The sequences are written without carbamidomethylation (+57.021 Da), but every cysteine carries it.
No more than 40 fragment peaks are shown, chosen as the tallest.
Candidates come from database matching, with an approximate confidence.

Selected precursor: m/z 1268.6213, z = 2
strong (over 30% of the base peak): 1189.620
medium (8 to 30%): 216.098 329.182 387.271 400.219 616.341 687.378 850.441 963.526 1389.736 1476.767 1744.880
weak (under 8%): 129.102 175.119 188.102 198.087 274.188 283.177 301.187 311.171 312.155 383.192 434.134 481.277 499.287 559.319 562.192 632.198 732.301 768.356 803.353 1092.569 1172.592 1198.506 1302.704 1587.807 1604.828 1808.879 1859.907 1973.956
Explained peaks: y1 = 175.119; a2 = 188.102; b2-H2O = 198.087; b2 = 216.098; y2 = 274.188; a3 = 301.187; b3-H2O = 311.171; b3-NH3 = 312.155; b3 = 329.182; b4-NH3 = 383.192; y3 = 387.271; b4 = 400.219; NDGM(ox) internal = 434.134; b5-H2O = 481.277; b5 = 499.287; y5 = 559.319; y6 = 616.341; y7 = 687.378; b8-NH3 = 768.356; y8 = 850.441; y9 = 963.526; y10 = 1092.569; y11-NH3 = 1172.592; y11 = 1189.620; y12 = 1302.704; y13 = 1389.736; y14 = 1476.767; y15-NH3 = 1587.807; y15 = 1604.828; y17-CH4SO = 1744.880; y17 = 1808.879; y18-CH4SO = 1859.907; y19-CH4SO = 1973.956
Interpretation: NTIAVNDGM(ox)QSSIPEIYAGGDIVR, probability 99%
PTMs: oxidation on M9
Formula: C107H174N30O39S
Theoretical neutral mass: 2535.2275 Da
Precursor mass error: +0.2 ppm
Backbone bonds with an ion: 19 of 23
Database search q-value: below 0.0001
Observed mass: 2535.228 Da

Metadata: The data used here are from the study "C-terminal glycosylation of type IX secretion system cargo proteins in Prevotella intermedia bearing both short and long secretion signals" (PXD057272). The biological material was derived from Prevotella intermedia ATCC 25611 = DSM 20706. The sample: strain: ATCC 25611; medium: brain-heart infusion and tryptic soy broth with hemin, vitamin K and cysteine; time: 24 h growth. Proteolysis: trypsin. MS/MS acquired on Orbitrap Fusion Lumos.